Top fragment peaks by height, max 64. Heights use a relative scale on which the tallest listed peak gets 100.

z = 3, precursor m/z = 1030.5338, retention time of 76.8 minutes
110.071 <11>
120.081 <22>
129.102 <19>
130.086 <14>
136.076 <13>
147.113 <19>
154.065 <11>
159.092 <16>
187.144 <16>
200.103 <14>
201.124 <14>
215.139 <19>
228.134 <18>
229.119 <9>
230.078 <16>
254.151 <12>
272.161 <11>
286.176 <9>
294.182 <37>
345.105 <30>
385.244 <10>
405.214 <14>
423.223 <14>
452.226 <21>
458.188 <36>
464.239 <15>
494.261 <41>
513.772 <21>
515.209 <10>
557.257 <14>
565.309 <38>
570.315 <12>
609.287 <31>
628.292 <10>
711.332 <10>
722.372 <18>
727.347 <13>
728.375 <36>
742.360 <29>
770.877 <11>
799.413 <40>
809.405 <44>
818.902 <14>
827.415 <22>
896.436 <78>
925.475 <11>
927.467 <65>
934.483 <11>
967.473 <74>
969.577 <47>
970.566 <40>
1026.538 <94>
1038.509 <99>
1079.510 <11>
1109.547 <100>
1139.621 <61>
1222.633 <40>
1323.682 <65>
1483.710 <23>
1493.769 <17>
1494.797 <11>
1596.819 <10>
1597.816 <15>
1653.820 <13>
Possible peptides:
  SLNHIYAQVINDDLGITLAAASSLDAEFK 0.99
Modified residues: none
Formula: C137H217N35O46
Monoisotopic mass: 3088.5717 Da
Share of listed intensity explained: 86%
Protein: Large ribosomal subunit protein uL18 (rplR, A0A857DGK0)
Species: Dehalobacter restrictus
Precursor neutral mass: 3088.580 Da
Residues the ladder does not order: S1-L2, N3-H4, N11-D13, L14-G15
Fragment ions: [(110.071, "imm(H)"), (120.081, "imm(F)"), (129.102, "y1-H2O"), (130.086, "y1-NH3"), (136.076, "imm(Y)"), (147.113, "y1"), (187.144, "internal IT-CO"), (200.103, "internal AQ"), (201.124, "b2"), (215.139, "internal IT"), (228.134, "internal LN"), (229.119, "internal DL"), (230.078, "internal ND"), (254.151, "internal GIT-H2O"), (272.161, "internal GIT"), (286.176, "internal TLA"), (294.182, "y2"), (345.105, "internal NDD"), (385.244, "internal LGIT"), (405.214, "y3-H2O"), (423.223, "y3"), (452.226, "b4"), (458.188, "internal INDD"), (464.239, "b8++"), (494.261, "y4"), (513.772, "b9++"), (565.309, "b5"), (570.315, "b10++"), (609.287, "y5"), (722.372, "y6"), (728.375, "b6"), (742.360, "b13++"), (799.413, "b7"), (809.405, "y7"), (818.902, "b15-NH3++"), (827.415, "b15++"), (896.436, "y8"), (925.475, "b17-H2O++"), (927.467, "b8"), (934.483, "b17++"), (967.473, "y9"), (1026.538, "b9"), (1038.509, "y10"), (1109.547, "y11"), (1139.621, "b10"), (1222.633, "y12"), (1323.682, "y13"), (1483.710, "b13"), (1653.820, "b15")]

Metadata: The proteins were cleaved with trypsin. Mass spectrometer: Orbitrap Exploris 480. Fragmentation method: HCD.